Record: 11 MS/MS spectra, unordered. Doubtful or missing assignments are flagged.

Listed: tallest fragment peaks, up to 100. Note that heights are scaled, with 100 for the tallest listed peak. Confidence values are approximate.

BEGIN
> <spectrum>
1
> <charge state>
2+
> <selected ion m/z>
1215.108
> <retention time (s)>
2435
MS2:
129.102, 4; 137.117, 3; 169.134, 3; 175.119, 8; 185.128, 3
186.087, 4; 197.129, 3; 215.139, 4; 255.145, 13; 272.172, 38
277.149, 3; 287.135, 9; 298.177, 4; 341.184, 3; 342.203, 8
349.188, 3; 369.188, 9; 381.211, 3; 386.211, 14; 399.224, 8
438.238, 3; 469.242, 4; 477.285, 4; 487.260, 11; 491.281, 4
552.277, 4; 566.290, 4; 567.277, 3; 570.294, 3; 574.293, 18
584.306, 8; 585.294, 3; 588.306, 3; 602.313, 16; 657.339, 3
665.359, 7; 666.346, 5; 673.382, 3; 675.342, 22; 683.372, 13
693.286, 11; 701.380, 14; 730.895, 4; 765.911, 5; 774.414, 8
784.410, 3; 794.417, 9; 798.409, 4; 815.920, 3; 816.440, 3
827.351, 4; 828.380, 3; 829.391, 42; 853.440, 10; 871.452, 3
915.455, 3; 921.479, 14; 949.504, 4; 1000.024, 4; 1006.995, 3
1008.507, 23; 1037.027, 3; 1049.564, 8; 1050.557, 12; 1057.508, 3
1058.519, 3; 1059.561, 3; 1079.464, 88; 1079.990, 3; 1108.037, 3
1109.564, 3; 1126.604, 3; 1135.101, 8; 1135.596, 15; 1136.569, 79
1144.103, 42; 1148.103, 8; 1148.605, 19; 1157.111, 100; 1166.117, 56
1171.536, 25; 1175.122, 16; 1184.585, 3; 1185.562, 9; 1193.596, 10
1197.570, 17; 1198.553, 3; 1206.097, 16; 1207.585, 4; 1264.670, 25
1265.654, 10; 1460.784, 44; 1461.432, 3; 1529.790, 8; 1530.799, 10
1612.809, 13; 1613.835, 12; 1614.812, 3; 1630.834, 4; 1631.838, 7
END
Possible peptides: {"LTTTGQVTS[Phospho]PVKGASFVTSTNPR": 0.95, "LTTTGQVT[Phospho]SPVKGASFVTSTNPR": 0.05}
Positional isomers that this scan does not fully resolve.
Elemental formula: C101H170N29O38P
Calculated monoisotopic mass: 2428.1999 Da
Protein match: DNA ligase 3 (LIG3, P49916)
Protein positions: 202-224
Precursor neutral mass: 2428.201 Da
Order not fixed by the main ion series: L1-T2, G5-Q6, T8-S9, P10-V11, G13-A14
Assigned peaks (first sequence):
175.119	y1 +R
272.172	y2 +P
386.211	y3 +N
487.260	y4 +T
574.293	y5 +S
675.342	y6 +T
774.414	y7 +V
921.479	y8 +F
1008.507	y9 +S
1136.569	y11 +GA
1264.670	y12 +K
1460.784	y14 +PV
730.895	y14^2+
1006.995	y19^2+
1057.508	y20^2+ +T
1108.037	y21^2+ +T
215.139	b2 +LT
602.313	b6
701.380	b7 +V
255.145	y2-NH3
369.188	y3-NH3
657.339	y6-H2O
1529.790	y15-H3PO4
1630.834	y16-H3PO4
815.920	y16-H3PO4^2+
1109.564	y22-H3PO4^2+
197.129	b2-H2O
298.177	b3-H2O
399.224	b4-H2O
584.306	b6-H2O
585.294	b6-NH3
683.372	b7-H2O
784.410	b8-H2O
871.452	b9-H3PO4
1166.117	precursor-H3PO4^2+
1206.097	precursor-H2O^2+
186.087	internal-GQ
287.135	internal-TGQ
1530.799	y15-H3PO4 13C
1631.838	y16-H3PO4 13C

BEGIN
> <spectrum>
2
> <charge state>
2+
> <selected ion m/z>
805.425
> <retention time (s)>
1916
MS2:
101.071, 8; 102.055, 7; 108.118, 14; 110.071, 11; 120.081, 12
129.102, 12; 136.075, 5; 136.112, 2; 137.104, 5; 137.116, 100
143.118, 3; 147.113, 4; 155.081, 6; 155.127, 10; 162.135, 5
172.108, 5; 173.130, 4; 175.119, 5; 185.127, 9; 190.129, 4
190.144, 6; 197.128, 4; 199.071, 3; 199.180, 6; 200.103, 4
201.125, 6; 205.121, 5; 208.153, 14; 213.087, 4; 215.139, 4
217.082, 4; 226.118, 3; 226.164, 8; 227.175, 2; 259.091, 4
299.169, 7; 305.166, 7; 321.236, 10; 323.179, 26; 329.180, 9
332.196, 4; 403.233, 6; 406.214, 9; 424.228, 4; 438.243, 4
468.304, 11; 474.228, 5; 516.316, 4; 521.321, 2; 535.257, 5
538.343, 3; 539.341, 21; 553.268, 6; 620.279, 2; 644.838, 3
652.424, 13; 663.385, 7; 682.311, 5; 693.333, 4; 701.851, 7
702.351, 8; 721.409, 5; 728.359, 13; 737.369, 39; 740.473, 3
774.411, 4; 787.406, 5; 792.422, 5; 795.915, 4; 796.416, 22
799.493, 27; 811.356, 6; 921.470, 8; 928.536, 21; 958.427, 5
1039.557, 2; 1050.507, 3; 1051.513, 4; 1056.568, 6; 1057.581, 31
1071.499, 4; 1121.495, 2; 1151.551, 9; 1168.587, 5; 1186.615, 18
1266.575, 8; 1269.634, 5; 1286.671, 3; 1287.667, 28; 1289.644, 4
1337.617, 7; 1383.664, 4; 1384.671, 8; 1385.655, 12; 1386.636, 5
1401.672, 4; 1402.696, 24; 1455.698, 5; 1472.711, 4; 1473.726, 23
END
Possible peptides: {"K[Label:13C(6)15N(2)]ADTEEEFLAFR[Label:13C(6)15N(4)]K[Label:13C(6)15N(2)]": 0.99}
Elemental formula: C53[13C]18H110N10[15N]8O23
Calculated monoisotopic mass: 1608.8358 Da
Protein match: Proliferation marker protein Ki-67 (MKI67, P46013)
Protein positions: 1761-1773
Precursor neutral mass: 1608.835 Da
Order not fixed by the main ion series: none
Assigned peaks:
155.127	y1 +K[Label:13C(6)15N(2)]
321.236	y2 +R[Label:13C(6)15N(4)]
468.304	y3 +F
539.341	y4 +A
652.424	y5 +L
799.493	y6 +F
928.536	y7 +E
1057.581	y8 +E
1186.615	y9 +E
1287.667	y10 +T
1402.696	y11 +D
701.851	y11^2+
1473.726	y12 +A
737.369	y12^2+
208.153	b2 +K[Label:13C(6)15N(2)]A
323.179	b3 +D
424.228	b4 +T
553.268	b5 +E
682.311	b6 +E
811.356	b7 +E
958.427	b8 +F
1071.499	b9 +L
728.359	b12^2+ +AFR[Label:13C(6)15N(4)]
137.116	y1-H2O
1039.557	y8-H2O
1384.671	y11-H2O
1385.655	y11-NH3
693.333	y11-NH3^2+
190.144	b2-H2O
305.166	b3-H2O
406.214	b4-H2O
535.257	b5-H2O
796.416	precursor-H2O^2+
185.127	internal-LA
199.071	internal-DT-H2O
217.082	internal-DT
259.091	internal-EE
332.196	internal-FLA
102.055	imm E
120.081	imm F
702.351	y11^2+ 13C

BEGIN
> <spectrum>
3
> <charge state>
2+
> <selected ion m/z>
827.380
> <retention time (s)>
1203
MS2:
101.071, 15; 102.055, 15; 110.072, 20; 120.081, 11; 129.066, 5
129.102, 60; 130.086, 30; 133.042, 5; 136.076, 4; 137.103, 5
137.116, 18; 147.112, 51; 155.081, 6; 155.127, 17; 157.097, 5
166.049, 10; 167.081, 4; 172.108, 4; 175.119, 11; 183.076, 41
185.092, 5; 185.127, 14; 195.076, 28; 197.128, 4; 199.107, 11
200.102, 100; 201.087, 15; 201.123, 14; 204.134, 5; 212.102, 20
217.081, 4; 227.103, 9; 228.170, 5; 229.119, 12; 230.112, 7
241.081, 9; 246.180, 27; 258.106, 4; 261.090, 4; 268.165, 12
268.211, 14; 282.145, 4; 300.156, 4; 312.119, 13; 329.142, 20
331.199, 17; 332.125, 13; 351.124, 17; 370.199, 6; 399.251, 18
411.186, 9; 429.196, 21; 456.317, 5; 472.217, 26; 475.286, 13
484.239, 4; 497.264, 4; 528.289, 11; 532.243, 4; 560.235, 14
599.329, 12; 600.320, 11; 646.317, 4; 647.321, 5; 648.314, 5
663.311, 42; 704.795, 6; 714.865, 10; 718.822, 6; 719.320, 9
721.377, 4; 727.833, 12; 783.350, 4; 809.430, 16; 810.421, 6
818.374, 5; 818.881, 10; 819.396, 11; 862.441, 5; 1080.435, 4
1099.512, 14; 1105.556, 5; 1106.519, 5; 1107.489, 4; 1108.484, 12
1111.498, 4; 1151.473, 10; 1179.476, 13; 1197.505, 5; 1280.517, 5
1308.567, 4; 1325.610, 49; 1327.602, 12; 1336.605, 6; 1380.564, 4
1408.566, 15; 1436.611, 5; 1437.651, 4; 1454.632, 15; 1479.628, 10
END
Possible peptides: {"AQEPESGLSEETQVK with a sodium ion in place of a proton (+21.982 Da) (unlocalised)": 0.90}
Protein match: DNA-dependent protein kinase catalytic subunit (PRKDC, P78527)
Protein positions: 4091-4105
Precursor neutral mass: 1652.745 Da
Assigned peaks:
147.112	y1 +K
246.180	y2 +V
475.286	y4 +TQ
1099.512	y10
1325.610	y12 +PE
663.311	y12^2+
727.833	y13^2+ +E
200.102	b2 +AQ
329.142	b3 +E
1179.476	b11
1280.517	b12 +T
1408.566	b13 +Q
129.102	y1-H2O
130.086	y1-NH3
228.170	y2-H2O
718.822	y13-H2O^2+
719.320	y13-NH3^2+
783.350	y14-NH3^2+
183.076	b2-NH3
312.119	b3-NH3
172.108	a2
1151.473	a11
818.374	precursor-H2O^2+
484.239	internal-PESGL
101.071	imm Q
102.055	imm E
818.881	precursor-H2O^2+ 13C

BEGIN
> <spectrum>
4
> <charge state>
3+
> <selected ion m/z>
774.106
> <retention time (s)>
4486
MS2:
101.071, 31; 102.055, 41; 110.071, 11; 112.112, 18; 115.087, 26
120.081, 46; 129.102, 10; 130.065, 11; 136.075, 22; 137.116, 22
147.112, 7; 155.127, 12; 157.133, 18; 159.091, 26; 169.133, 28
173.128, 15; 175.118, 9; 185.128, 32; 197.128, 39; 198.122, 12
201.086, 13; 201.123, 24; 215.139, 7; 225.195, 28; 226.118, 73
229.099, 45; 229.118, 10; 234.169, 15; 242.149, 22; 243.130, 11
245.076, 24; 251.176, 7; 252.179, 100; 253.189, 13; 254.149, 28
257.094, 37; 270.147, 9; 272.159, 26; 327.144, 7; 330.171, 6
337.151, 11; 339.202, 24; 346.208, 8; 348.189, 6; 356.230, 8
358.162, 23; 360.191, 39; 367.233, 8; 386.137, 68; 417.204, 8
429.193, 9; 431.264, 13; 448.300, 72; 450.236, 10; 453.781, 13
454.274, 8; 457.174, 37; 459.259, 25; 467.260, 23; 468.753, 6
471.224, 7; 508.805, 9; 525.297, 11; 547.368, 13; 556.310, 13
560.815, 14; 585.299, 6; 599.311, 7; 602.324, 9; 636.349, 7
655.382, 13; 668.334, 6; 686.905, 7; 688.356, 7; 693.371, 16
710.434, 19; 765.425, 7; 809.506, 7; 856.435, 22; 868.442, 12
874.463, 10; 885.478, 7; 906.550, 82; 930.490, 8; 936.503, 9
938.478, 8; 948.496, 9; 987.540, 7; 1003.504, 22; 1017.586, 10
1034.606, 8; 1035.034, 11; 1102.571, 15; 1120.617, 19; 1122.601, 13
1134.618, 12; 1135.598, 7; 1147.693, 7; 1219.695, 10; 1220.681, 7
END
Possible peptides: {"LASLFSSLEPQIQPVYVPVPK[Label:13C(6)15N(2)]": 0.99}
Elemental formula: C104[13C]6H174N22[15N]2O30
Calculated monoisotopic mass: 2319.2970 Da
Protein match: RNA-binding protein 34 (RBM34, P42696)
Protein positions: 56-76
Precursor neutral mass: 2319.296 Da
Order not fixed by the main ion series: L1-A2, L4-E9, P10-Q11, P18-V19
Assigned peaks:
155.127	y1 +K[Label:13C(6)15N(2)]
252.179	y2 +P
448.300	y4 +PV
547.368	y5 +V
710.434	y6 +Y
809.506	y7 +V
906.550	y8 +P
453.781	y8^2+
1034.606	y9 +Q
1147.693	y10 +I
686.905	y12^2+ +PQ
185.128	b2 +LA
272.159	b3 +S
948.496	b9
137.116	y1-H2O
234.169	y2-H2O
1017.586	y9-NH3
254.149	b3-H2O
367.233	b4-H2O
930.490	b9-H2O
157.133	a2
339.202	internal-PQI
348.189	internal-SLF
360.191	internal-PVY
459.259	internal-PVYV
467.260	internal-PQIQ
556.310	internal-PVYVP
655.382	internal-PVYVPV
101.071	imm Q
102.055	imm E
120.081	imm F
136.075	imm Y

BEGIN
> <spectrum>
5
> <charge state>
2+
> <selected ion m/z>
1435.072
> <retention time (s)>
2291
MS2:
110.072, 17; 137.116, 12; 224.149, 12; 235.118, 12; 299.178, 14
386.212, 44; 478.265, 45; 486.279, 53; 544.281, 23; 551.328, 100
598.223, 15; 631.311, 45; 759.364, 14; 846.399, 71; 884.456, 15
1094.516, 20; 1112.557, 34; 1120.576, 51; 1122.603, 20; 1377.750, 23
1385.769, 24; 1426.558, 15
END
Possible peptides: {"GNSSDHEGC[Carbamidomethyl]WNEESWTFSQSGTSGSK[Label:13C(6)15N(2)]": 0.90}
Elemental formula: C111[13C]6H165N33[15N]2O48S
Calculated monoisotopic mass: 2868.1409 Da
Protein match: HMG box transcription factor BBX (BBX, Q8WY36)
Protein positions: 646-671
Precursor neutral mass: 2868.129 Da
Order not fixed by the main ion series: G1-H6, E7-W15, T16-F17, G21-T22, G24-K26
Assigned peaks:
299.178	y3 +GSK[Label:13C(6)15N(2)]
386.212	y4 +S
544.281	y6 +GT
631.311	y7 +S
759.364	y8 +Q
846.399	y9 +S
1094.516	y11 +TF
598.223	b6
137.116	y1-H2O
224.149	y2-H2O
1426.558	precursor-NH3^2+
110.072	imm H

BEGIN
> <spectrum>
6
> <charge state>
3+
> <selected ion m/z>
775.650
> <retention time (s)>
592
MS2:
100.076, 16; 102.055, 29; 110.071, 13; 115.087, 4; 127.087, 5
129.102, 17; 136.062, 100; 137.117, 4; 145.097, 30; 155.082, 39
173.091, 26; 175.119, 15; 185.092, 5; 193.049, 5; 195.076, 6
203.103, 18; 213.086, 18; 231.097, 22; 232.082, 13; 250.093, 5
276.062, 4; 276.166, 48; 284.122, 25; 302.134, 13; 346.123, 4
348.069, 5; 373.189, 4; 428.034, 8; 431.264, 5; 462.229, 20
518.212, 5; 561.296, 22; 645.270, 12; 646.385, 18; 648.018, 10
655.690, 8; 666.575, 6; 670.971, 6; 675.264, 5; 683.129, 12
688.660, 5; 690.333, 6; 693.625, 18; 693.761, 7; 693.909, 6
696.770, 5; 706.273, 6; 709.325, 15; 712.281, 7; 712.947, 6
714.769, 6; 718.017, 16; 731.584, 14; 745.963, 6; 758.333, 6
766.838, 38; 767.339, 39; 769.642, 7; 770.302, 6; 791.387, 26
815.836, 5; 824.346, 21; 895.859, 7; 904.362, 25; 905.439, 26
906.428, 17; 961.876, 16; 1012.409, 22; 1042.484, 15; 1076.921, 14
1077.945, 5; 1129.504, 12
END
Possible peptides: {"ATETDC[Carbamidomethyl]N[Deamidated]DKC[Carbamidomethyl]SHNTEVGETR": 0.99}
Elemental formula: C88H141N29O41S2
Calculated monoisotopic mass: 2323.9281 Da
Protein match: HMG box transcription factor BBX (BBX, Q8WY36)
Protein positions: 865-884
Precursor neutral mass: 2323.928 Da
Order not fixed by the main ion series: A1-T2, G17-E18
Assigned peaks:
175.119	y1 +R
276.166	y2 +T
462.229	y4 +GE
561.296	y5 +V
690.333	y6 +E
791.387	y7 +T
905.439	y8 +N
1042.484	y9 +H
1129.504	y10 +S
645.270	y11^2+ +C[Carbamidomethyl]
709.325	y12^2+ +K
766.838	y13^2+ +D
824.346	y14^2+ +N[Deamidated]
904.362	y15^2+ +C[Carbamidomethyl]
961.876	y16^2+ +D
1012.409	y17^2+ +T
1076.921	y18^2+ +E
173.091	b2 +AT
302.134	b3 +E
518.212	b5 +TD
758.333	y13-NH3^2+
815.836	y14-NH3^2+
895.859	y15-NH3^2+
155.082	b2-H2O
284.122	b3-H2O
145.097	a2
769.642	precursor-H2O^3+
203.103	internal-TE-CO
213.086	internal-TE-H2O
231.097	internal-TE
276.062	internal-DC[Carbamidomethyl]
346.123	internal-ETD
102.055	imm E
110.071	imm H
767.339	y13^2+ 13C

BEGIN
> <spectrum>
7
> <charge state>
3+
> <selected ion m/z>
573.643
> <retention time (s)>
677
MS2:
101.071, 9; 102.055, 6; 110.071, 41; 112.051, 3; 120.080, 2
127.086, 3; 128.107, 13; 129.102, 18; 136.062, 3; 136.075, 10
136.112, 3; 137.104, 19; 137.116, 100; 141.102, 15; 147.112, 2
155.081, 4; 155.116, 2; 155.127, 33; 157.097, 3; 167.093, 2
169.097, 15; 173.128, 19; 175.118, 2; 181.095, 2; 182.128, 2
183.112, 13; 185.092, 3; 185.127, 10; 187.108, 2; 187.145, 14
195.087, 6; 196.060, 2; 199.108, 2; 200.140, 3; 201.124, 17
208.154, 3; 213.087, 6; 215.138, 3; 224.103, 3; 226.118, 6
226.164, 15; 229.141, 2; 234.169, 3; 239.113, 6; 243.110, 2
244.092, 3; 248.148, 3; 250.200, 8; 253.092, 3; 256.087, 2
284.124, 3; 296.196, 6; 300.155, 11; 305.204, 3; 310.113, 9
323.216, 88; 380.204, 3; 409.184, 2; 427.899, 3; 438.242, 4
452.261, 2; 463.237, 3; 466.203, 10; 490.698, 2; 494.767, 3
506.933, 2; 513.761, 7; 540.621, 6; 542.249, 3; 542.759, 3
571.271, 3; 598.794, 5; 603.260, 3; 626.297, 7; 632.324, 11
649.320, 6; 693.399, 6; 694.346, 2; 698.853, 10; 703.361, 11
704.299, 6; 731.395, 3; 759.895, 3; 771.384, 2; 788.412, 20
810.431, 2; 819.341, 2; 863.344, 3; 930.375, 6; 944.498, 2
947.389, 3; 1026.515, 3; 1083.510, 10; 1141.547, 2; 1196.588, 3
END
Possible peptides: {"VTLK[Label:13C(6)15N(2)]QDTHGVGHDPAK[Label:13C(6)15N(2)]": 0.99}
Elemental formula: C61[13C]12H119N19[15N]4O24
Calculated monoisotopic mass: 1717.9082 Da
Protein match: G patch domain-containing protein 4 (GPATCH4, Q5T3I0)
Protein positions: 43-58
Precursor neutral mass: 1717.907 Da
Order not fixed by the main ion series: K4-Q5, G11-H12
Assigned peaks:
155.127	y1 +K[Label:13C(6)15N(2)]
226.164	y2 +A
323.216	y3 +P
438.242	y4 +D
632.324	y6 +GH
731.395	y7 +V
788.412	y8 +G
463.237	y9^2+ +H
1026.515	y10 +T
513.761	y10^2+
1141.547	y11 +D
571.271	y11^2+
703.361	y13^2+ +K[Label:13C(6)15N(2)]Q
759.895	y14^2+ +L
506.933	y14^3+
810.431	y15^2+ +T
540.621	y15^3+
201.124	b2 +VT
693.399	b6
494.767	b9^2+ +THG
698.853	b13^2+
137.116	y1-H2O
208.154	y2-H2O
305.204	y3-H2O
771.384	y8-NH3
626.297	y12-H2O^2+
694.346	y13-H2O^2+
183.112	b2-H2O
296.196	b3-H2O
173.128	a2
129.102	internal-GV-CO
141.102	internal-PA-CO
157.097	internal-GV
167.093	internal-HG-CO
169.097	internal-PA
185.092	internal-DP-CO
187.145	internal-TL-CO
195.087	internal-HG
213.087	internal-DP
215.138	internal-TL
239.113	internal-TH
244.092	internal-QD
250.200	internal-LK[Label:13C(6)15N(2)]
253.092	internal-HD
284.124	internal-DPA
310.113	internal-GHD
380.204	internal-K[Label:13C(6)15N(2)]QD
409.184	internal-VGHD
101.071	imm Q
110.071	imm H

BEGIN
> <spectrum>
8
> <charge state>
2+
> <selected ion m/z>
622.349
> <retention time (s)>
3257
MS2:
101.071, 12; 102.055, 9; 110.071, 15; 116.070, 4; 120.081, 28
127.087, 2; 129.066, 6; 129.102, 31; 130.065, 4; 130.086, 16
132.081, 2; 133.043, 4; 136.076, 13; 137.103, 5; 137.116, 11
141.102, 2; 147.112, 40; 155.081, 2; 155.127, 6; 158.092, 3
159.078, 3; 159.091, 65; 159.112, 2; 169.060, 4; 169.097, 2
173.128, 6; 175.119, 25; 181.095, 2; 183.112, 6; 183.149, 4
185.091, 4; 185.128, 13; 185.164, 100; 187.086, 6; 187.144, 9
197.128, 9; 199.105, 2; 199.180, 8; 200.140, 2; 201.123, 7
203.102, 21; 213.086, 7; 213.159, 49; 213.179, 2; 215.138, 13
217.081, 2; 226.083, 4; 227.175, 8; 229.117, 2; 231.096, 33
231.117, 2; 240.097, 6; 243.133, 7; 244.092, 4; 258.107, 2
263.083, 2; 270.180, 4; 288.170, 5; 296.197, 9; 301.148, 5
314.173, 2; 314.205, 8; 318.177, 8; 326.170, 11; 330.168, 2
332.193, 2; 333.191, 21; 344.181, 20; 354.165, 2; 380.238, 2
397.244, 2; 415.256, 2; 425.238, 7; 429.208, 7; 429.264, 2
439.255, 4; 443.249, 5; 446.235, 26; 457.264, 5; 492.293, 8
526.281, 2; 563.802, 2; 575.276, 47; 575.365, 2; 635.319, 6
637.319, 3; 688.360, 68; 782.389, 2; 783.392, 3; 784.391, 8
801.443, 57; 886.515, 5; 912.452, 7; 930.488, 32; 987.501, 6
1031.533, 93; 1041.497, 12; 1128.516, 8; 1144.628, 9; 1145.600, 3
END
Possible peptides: {"VLTELLEQE[Methyl]R": 0.90}
Elemental formula: C54H94N14O19
Calculated monoisotopic mass: 1242.6820 Da
Protein match: Treacle protein (TCOF1, Q13428)
Protein positions: 1318-1327
Precursor neutral mass: 1242.683 Da
Order not fixed by the main ion series: V1-L2
Assigned peaks:
175.119	y1 +R
318.177	y2 +E[Methyl]
446.235	y3 +Q
575.276	y4 +E
688.360	y5 +L
801.443	y6 +L
930.488	y7 +E
1031.533	y8 +T
213.159	b2 +VL
314.205	b3 +T
443.249	b4 +E
158.092	y1-NH3
301.148	y2-NH3
429.208	y3-NH3
563.802	y9-H2O^2+
296.197	b3-H2O
425.238	b4-H2O
185.164	a2
415.256	a4
187.144	internal-LT-CO
197.128	internal-LT-H2O
199.180	internal-LL-CO
203.102	internal-TE-CO
213.086	internal-TE-H2O
215.138	internal-LT
227.175	internal-LL
231.096	internal-TE
240.097	internal-EQ-H2O
243.133	internal-EL
258.107	internal-EQ
326.170	internal-LTE-H2O
344.181	internal-LTE
457.264	internal-LTEL
101.071	imm Q
102.055	imm E

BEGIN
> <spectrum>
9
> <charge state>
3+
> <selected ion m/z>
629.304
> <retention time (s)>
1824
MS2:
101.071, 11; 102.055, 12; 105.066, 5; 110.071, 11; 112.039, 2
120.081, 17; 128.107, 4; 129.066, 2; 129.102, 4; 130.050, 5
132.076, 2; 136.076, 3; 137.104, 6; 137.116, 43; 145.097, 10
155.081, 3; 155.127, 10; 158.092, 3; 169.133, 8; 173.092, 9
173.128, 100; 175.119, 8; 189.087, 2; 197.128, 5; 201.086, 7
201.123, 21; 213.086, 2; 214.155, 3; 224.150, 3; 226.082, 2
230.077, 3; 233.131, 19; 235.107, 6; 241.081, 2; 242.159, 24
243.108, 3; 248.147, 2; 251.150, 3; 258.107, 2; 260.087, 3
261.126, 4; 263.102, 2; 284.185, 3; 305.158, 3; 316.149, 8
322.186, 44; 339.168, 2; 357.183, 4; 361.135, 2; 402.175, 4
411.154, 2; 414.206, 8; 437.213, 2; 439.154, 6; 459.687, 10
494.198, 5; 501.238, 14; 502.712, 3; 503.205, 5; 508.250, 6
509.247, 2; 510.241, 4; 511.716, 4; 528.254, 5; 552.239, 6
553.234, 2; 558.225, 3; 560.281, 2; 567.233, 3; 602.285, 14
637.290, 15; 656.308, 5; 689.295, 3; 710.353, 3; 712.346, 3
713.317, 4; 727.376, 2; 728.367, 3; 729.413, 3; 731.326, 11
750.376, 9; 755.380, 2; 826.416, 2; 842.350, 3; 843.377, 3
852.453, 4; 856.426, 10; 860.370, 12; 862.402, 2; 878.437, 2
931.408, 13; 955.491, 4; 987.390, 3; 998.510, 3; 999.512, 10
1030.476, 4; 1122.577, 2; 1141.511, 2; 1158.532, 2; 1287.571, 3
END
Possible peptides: {"SLDFK[Label:13C(6)15N(2)]EQVAEETSGDSK[Label:13C(6)15N(2)]": 0.99}
Elemental formula: C66[13C]12H124N16[15N]4O33
Calculated monoisotopic mass: 1884.8924 Da
Protein match: Replication factor C subunit 1 (RFC1, P35251)
Protein positions: 552-568
Precursor neutral mass: 1884.890 Da
Order not fixed by the main ion series: S1-L2
Assigned peaks:
155.127	y1 +K[Label:13C(6)15N(2)]
242.159	y2 +S
357.183	y3 +D
414.206	y4 +G
501.238	y5 +S
602.285	y6 +T
731.326	y7 +E
860.370	y8 +E
931.408	y9 +A
1030.476	y10 +V
1158.532	y11 +Q
1287.571	y12 +E
712.346	y13^2+ +K[Label:13C(6)15N(2)]
201.123	b2 +SL
316.149	b3 +D
728.367	b6 +FK[Label:13C(6)15N(2)]E
856.426	b7 +Q
955.491	b8 +V
137.116	y1-H2O
224.150	y2-H2O
713.317	y7-H2O
842.350	y8-H2O
1141.511	y11-NH3
710.353	b6-H2O
173.128	a2
173.092	internal-AE-CO
189.087	internal-TS
201.086	internal-AE
235.107	internal-DF-CO
258.107	internal-EQ
260.087	internal-SGD
263.102	internal-DF
284.185	internal-FK[Label:13C(6)15N(2)]
361.135	internal-TSGD
528.254	internal-DFK[Label:13C(6)15N(2)]E
101.071	imm Q
102.055	imm E
120.081	imm F

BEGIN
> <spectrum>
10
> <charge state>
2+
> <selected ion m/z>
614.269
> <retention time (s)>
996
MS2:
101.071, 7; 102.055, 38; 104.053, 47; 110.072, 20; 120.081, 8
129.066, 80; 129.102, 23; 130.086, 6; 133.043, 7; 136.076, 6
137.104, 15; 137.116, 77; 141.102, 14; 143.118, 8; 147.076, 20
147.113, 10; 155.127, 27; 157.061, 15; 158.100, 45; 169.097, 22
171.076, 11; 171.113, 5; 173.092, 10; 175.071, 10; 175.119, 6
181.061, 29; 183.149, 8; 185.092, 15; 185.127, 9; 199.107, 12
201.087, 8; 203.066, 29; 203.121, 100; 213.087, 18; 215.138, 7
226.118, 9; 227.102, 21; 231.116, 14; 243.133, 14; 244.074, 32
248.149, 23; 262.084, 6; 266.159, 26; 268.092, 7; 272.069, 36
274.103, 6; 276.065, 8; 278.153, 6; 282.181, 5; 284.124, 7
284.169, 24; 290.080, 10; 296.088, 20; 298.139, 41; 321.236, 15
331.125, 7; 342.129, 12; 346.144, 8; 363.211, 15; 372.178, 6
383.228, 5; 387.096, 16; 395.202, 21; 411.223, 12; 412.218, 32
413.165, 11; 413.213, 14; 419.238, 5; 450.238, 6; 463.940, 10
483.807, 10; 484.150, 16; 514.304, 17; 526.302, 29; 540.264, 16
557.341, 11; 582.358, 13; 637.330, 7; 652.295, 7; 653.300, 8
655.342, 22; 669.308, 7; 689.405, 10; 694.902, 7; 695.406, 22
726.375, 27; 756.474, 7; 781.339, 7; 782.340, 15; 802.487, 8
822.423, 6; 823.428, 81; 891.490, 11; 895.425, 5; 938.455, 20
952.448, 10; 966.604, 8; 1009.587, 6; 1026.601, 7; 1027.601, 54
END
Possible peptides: {"EC[Carbamidomethyl]DPAELEEK[Label:13C(6)15N(2)]": 0.99}
Elemental formula: C43[13C]6H78N10[15N]2O22S
Calculated monoisotopic mass: 1226.5216 Da
Protein match: Mediator of DNA damage checkpoint protein 1 (MDC1, Q14676)
Protein positions: 927-936
Precursor neutral mass: 1226.523 Da
Order not fixed by the main ion series: E1-C2
Assigned peaks:
155.127	y1 +K[Label:13C(6)15N(2)]
284.169	y2 +E
413.213	y3 +E
526.302	y4 +L
655.342	y5 +E
726.375	y6 +A
823.428	y7 +P
412.218	y7^2+
938.455	y8 +D
290.080	b2 +EC[Carbamidomethyl]
137.116	y1-H2O
266.159	y2-H2O
395.202	y3-H2O
637.330	y5-H2O
272.069	b2-H2O
387.096	b3-H2O
484.150	b4-H2O
102.055	a1
262.084	a2
284.124	internal-DPA
298.139	internal-PAE
372.178	internal-ELE
411.223	internal-PAEL
413.165	internal-DPAE
540.264	internal-PAELE
669.308	internal-PAELEE
133.043	imm C(cam)

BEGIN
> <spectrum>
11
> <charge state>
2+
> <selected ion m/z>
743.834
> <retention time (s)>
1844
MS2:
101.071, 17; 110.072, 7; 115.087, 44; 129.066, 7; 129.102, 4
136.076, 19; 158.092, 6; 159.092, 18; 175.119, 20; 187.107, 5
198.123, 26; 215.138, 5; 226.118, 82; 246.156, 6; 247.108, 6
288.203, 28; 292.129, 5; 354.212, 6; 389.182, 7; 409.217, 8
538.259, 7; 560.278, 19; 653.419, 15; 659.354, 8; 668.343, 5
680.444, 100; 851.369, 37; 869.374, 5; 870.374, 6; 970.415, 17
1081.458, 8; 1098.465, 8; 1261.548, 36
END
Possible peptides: {"PQYQTW[Oxidation]EEFSR": 0.75}
Precursor neutral mass: 1485.653 Da
Assigned peaks:
175.119	y1 +R
409.217	y3 +FS
538.259	y4 +E
869.374	y6 +W[Oxidation]E
970.415	y7 +T
1098.465	y8 +Q
1261.548	y9 +Y
226.118	b2 +PQ
389.182	b3 +Y
158.092	y1-NH3
851.369	y6-H2O
1081.458	y8-NH3
198.123	a2
292.129	internal-QY
101.071	imm Q
136.076	imm Y
159.092	imm W
870.374	y6 13C

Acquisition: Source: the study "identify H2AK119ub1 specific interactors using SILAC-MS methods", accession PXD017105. Sample: Homo sapiens. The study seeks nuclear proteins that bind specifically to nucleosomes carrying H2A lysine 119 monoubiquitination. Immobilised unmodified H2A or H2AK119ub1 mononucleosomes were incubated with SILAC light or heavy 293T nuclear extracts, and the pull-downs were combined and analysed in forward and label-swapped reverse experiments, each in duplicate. Enzymatic digestion was performed using trypsin. How were the spectra acquired? On Q Exactive, using HCD.